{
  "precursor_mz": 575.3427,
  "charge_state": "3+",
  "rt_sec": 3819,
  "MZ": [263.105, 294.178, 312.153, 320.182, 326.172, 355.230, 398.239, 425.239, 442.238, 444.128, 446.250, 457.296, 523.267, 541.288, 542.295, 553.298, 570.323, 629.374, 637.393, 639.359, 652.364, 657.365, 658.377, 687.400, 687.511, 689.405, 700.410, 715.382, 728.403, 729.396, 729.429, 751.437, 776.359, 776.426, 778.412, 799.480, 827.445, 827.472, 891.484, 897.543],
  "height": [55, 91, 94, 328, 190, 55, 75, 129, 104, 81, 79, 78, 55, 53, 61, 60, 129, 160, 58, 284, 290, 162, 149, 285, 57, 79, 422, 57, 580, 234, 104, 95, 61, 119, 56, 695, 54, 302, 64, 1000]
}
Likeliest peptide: RTVVNSAVPIDVINVK
How sure: strong
Also possible: nothing close
Mods: none
Calculated monoisotopic mass: 1722.9992 Da
Precursor error: +4.1 ppm
Matched intensity: 68%
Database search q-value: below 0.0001
Protein match: Iron complex outermembrane recepter protein (SAMN05444388_105210, A0A1M5P2F0)
Protein positions: 150-165
Measured neutral mass: 1723.006 Da
Identified fragments: b(6)-H2O^2 320.182, internal PID 326.172, internal VPID 425.239, a(6) 629.374, b(6)-H2O 639.359, internal PIDVIN 652.364, b(6) 657.365, y(6) 687.400, a(7) 700.410, b(7) 728.403, a(8) 799.480, b(8) 827.472, y(8) 897.543

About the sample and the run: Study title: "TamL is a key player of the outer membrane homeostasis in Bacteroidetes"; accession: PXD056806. The analysed material came from Flavobacterium johnsoniae. The protease used was trypsin. Instrument: timsTOF Pro.